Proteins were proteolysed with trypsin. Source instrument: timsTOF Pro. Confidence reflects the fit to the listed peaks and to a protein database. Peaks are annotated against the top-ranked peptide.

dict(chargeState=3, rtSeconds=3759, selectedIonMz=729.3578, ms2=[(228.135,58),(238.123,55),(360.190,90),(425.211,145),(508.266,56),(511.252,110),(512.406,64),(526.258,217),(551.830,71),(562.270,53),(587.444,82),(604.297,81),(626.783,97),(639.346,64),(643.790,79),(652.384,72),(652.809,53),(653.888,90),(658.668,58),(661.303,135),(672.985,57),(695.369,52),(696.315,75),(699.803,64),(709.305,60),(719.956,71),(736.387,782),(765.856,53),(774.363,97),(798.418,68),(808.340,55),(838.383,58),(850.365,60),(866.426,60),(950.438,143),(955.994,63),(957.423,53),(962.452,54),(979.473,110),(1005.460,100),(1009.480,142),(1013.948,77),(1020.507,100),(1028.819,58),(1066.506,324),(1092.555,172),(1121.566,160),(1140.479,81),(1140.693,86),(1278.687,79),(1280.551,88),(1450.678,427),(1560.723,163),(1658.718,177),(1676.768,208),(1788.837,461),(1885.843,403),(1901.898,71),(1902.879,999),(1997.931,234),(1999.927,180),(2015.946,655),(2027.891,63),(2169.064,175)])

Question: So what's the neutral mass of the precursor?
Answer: 2185.052 Da, from (m/z − 1.00728) × 3.

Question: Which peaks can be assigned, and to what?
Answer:
y3: 425.211
y4: 526.258
y5: 639.346
y6: 736.387
y8: 979.473
y9: 1066.506
y13: 1560.723
y14^2: 838.383
y15: 1788.837
y16: 1902.879
y17: 2015.946
b9^2: 511.252
b11^2: 604.297
b13: 1450.678
b14^2: 774.363
y6-NH3^2: 360.190
y8-NH3: 962.452
y14-NH3: 1658.718
y16-NH3: 1885.843
y17-H2O: 1997.931
b12-NH3^2: 652.809
b14-NH3^2: 765.856
internal LN: 228.135

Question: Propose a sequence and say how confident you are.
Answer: GLLNLDEHEVSNEPLTYSR
Confidence: 99%
Not ruled out: none

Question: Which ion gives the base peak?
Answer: It is y16 at m/z 1902.879: the last 16 residues (NLDEHEVSNEPLTYSR), charge 1+.

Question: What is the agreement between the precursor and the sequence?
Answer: Calculation gives m/z 729.3623, hence an error of -6.2 ppm.